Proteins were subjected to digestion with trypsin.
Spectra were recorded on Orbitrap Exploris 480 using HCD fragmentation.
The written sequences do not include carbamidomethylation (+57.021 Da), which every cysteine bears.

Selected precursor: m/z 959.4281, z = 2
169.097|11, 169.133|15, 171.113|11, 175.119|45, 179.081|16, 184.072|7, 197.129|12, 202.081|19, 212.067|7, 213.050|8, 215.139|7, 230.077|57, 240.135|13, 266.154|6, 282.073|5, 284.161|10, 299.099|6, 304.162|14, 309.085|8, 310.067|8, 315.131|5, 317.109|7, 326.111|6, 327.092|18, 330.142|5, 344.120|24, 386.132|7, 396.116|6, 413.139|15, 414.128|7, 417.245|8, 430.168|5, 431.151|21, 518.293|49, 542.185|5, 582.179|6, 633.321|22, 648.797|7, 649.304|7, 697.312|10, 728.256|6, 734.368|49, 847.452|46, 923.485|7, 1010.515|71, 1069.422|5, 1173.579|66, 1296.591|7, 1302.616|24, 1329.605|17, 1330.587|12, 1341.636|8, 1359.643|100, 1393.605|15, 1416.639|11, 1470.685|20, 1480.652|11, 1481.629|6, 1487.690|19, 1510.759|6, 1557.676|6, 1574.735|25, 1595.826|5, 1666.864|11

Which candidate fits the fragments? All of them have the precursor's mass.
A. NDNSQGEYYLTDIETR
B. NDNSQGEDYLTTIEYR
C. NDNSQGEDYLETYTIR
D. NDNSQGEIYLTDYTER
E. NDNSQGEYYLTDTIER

E, which is NDNSQGEYYLTDTIER.

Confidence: 0.99
Peak labels: 175.119 (y1 +R); 304.162 (y2 +E); 417.245 (y3 +I); 518.293 (y4 +T); 633.321 (y5 +D); 734.368 (y6 +T); 847.452 (y7 +L); 1010.515 (y8 +Y); 1173.579 (y9 +Y); 1302.616 (y10 +E); 1359.643 (y11 +G); 1487.690 (y12 +Q); 1574.735 (y13 +S); 230.077 (b2 +ND); 344.120 (b3 +N); 431.151 (b4 +S); 1341.636 (y11-H2O); 1470.685 (y12-NH3); 212.067 (b2-H2O); 213.050 (b2-NH3); 326.111 (b3-H2O); 327.092 (b3-NH3); 413.139 (b4-H2O); 414.128 (b4-NH3); 542.185 (b5-NH3); 202.081 (a2); 197.129 (LT-H2O internal); 215.139 (LT internal); 299.099 (DNS-H2O internal); 315.131 (QGE internal); 317.109 (DNS internal); 330.142 (NSQ internal)